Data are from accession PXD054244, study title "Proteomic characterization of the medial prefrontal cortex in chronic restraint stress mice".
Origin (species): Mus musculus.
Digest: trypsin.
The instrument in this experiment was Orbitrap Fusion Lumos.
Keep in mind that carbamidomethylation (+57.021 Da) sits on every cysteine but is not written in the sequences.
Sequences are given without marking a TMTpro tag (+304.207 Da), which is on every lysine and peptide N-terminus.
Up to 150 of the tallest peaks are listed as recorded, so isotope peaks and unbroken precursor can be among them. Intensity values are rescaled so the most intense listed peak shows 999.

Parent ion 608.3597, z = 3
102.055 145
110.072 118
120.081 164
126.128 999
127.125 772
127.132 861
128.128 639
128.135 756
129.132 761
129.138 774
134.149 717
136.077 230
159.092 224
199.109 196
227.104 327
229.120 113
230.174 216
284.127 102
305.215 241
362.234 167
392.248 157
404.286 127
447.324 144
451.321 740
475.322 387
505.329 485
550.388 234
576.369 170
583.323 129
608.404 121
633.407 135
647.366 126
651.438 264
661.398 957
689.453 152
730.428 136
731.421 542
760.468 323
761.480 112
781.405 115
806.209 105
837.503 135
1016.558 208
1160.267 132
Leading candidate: GIWVPEGETVK - high, 99%
Monoisotopic mass: 1822.0486 Da
Precursor mass error: +4.8 ppm
Matched intensity: 79%
Protein match: Receptor tyrosine-protein kinase erbB-4 (Erbb4, Q61527)
Neutral mass: 1822.057 Da
Marked peaks: 451.321 [y1]; 550.388 [y2]; 651.438 [y3]; 837.503 [y5]; 731.421 [y10 2+]; 362.234 [b1]; 475.322 [b2]; 661.398 [b3]; 760.468 [b4]; 447.324 [a2]; 633.407 [a3]; 199.109 [int. PE-CO]; 227.104 [int. PE]; 284.127 [int. PEG]; 102.055 [imm(E)]; 159.092 [imm(W)]; 305.215 [cleaved tag]; 126.128 [tag reporter]; 127.125 [tag reporter]; 127.132 [tag reporter]; 128.128 [tag reporter]; 128.135 [tag reporter]; 129.132 [tag reporter]; 129.138 [tag reporter]; 134.149 [tag reporter]